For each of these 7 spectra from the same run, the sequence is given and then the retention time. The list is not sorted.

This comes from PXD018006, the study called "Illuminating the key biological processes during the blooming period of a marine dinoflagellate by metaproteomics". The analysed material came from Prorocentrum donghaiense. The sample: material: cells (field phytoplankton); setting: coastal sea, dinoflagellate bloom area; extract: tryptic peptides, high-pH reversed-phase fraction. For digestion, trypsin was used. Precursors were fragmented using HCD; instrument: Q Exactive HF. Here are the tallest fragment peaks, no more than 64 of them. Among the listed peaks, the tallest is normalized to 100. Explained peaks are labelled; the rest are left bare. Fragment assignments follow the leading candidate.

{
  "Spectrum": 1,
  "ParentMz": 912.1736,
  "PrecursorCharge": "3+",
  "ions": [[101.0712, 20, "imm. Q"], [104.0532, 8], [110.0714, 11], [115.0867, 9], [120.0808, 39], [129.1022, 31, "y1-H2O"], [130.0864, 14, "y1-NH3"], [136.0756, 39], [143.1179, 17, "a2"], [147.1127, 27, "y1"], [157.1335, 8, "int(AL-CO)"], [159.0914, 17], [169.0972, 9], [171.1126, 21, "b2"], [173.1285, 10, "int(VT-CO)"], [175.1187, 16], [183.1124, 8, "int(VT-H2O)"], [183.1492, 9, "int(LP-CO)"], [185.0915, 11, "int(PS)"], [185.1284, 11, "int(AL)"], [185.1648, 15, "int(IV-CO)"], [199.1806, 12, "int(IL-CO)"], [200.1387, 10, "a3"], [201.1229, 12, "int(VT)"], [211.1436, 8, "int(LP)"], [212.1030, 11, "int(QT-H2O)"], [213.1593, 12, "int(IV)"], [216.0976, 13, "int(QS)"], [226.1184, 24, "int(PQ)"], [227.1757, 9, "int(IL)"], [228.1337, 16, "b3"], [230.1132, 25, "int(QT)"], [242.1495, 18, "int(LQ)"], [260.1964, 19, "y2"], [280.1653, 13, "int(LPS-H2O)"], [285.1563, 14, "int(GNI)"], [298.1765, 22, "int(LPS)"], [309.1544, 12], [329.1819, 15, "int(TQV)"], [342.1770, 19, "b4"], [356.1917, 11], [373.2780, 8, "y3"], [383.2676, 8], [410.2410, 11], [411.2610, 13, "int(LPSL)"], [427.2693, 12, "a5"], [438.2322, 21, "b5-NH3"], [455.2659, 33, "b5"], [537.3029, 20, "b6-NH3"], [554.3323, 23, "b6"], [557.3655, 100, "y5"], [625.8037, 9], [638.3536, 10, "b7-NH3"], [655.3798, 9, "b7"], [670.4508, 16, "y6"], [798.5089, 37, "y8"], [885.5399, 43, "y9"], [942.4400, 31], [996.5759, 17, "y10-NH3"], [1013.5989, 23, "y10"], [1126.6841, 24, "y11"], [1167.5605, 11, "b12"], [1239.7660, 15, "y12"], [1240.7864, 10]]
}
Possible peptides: {"AVGNIVTGDDPQTQVILQSGALPSLLK": "99%"}
Retention time: 52.6 min

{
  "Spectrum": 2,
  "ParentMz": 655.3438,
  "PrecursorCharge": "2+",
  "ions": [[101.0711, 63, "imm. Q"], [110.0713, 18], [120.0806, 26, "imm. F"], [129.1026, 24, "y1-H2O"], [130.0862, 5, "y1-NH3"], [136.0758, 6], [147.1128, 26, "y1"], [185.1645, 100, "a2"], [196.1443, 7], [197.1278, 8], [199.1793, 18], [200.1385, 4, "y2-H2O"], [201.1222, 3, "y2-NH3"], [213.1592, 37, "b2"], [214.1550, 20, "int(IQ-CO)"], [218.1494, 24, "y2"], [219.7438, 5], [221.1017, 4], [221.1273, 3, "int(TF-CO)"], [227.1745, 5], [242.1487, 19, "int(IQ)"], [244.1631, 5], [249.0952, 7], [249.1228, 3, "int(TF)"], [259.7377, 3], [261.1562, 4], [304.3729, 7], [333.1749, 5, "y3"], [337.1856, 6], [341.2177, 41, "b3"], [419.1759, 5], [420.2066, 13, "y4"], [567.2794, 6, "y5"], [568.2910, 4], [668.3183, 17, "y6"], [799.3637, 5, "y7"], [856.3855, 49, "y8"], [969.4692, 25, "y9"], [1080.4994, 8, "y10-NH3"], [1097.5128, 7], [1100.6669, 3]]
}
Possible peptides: {"VIQIGMTFSDAK": "99%"}
Retention time: 38.7 min

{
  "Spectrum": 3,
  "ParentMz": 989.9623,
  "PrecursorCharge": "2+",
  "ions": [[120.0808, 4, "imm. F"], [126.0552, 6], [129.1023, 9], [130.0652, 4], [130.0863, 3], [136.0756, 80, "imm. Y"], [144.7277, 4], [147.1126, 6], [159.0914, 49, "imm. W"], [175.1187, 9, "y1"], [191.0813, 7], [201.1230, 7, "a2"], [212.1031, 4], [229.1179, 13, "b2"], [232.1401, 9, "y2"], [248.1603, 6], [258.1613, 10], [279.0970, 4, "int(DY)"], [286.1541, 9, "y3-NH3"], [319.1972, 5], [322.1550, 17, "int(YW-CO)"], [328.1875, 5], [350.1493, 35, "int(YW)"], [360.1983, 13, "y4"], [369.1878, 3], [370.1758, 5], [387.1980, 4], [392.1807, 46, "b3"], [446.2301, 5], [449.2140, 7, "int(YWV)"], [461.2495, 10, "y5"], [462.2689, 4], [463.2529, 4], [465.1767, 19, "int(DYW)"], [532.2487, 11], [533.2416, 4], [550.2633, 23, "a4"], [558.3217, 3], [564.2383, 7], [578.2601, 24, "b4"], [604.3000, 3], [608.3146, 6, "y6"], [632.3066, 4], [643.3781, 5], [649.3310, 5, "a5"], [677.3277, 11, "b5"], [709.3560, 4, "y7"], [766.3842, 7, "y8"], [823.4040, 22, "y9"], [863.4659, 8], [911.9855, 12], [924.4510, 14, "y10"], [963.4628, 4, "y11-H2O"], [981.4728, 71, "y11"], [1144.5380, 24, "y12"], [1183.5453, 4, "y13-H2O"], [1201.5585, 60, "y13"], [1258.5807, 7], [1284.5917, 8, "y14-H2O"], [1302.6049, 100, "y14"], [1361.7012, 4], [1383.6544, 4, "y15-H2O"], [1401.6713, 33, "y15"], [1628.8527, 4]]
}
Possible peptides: {"LDYWVTGYGTGGTFTGAGR": "90%"}
Retention time: 42.0 min

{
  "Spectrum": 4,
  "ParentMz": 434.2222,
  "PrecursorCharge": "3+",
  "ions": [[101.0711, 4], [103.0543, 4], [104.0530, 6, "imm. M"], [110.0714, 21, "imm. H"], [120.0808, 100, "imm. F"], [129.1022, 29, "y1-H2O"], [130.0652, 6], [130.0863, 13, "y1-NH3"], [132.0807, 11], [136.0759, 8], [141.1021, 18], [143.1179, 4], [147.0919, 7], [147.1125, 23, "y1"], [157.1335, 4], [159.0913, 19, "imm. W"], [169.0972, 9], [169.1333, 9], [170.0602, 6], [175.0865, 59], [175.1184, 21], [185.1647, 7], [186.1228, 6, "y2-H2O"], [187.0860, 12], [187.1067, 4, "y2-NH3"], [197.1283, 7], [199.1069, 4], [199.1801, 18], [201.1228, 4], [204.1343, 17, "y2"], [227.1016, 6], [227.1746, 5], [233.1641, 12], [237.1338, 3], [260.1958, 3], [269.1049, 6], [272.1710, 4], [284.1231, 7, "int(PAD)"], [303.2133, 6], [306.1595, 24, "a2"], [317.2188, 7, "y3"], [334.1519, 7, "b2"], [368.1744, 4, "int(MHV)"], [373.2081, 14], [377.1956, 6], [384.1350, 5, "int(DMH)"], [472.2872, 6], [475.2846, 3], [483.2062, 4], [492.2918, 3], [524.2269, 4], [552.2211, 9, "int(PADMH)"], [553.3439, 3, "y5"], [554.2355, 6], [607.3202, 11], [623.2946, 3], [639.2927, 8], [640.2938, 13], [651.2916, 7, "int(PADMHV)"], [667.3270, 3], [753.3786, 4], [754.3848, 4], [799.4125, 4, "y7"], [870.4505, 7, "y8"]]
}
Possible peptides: {"FWPADMHVIGK": "99%"}
Retention time: 39.0 min

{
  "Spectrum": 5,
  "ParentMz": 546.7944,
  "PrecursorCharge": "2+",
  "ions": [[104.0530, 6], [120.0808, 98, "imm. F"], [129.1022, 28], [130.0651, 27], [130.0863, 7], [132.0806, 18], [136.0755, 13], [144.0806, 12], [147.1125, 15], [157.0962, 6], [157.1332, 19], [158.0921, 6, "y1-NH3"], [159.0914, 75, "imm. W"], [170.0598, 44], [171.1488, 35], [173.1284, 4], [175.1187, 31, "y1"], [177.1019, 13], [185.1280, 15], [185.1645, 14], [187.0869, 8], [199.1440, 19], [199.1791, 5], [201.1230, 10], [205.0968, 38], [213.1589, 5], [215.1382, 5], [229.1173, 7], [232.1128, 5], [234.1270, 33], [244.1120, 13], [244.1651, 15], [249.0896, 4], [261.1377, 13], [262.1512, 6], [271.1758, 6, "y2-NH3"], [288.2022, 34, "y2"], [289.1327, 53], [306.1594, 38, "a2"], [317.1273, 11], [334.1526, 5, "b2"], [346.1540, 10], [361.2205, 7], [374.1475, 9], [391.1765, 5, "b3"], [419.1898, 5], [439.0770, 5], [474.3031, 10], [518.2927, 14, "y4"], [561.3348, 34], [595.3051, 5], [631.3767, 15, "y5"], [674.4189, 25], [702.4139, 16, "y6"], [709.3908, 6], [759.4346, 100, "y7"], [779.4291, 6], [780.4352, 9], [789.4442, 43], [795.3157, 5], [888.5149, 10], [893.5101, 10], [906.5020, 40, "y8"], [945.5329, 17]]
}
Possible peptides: {"WFGALTEIR": "99%"}
Retention time: 42.9 min

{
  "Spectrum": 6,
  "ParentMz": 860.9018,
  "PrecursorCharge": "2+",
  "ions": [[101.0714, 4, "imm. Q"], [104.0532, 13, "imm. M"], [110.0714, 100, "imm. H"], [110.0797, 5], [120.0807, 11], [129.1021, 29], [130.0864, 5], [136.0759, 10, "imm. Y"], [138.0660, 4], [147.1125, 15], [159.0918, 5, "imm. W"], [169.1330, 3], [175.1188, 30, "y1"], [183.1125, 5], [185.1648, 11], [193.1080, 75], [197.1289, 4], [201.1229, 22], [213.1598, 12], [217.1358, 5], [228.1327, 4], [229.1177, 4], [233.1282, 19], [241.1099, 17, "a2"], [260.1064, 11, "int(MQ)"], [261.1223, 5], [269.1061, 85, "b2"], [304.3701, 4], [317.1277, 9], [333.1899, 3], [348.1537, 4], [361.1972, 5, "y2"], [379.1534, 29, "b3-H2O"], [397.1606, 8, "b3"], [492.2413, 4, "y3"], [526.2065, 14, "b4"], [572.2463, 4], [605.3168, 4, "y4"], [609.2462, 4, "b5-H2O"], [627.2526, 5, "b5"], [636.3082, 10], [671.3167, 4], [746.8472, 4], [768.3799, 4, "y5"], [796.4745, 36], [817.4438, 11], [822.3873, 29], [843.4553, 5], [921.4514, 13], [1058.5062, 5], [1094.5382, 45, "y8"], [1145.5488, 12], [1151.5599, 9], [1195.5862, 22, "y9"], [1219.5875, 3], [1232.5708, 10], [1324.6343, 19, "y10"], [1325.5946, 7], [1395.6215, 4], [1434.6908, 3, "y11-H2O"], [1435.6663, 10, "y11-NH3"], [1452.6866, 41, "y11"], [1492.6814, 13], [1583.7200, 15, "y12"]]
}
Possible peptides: {"HMQETPTQYIMWR": "99%"}
Retention time: 37.1 min

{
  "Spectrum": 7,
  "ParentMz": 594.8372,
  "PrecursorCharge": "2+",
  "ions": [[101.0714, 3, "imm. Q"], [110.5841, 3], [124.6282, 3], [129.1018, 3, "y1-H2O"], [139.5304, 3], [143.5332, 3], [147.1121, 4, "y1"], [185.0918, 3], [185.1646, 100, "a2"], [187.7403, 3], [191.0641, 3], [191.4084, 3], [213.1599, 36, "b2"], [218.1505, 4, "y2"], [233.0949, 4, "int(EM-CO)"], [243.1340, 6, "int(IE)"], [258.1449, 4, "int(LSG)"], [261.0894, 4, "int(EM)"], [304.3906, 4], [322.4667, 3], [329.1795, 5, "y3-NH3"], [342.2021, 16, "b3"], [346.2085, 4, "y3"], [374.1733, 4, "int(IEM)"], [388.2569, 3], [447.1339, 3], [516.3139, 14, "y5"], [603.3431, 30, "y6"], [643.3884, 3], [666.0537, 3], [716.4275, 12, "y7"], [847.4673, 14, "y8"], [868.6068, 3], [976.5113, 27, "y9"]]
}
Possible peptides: {"VIEMLSGLQAK": "99%"}
Retention time: 38.2 min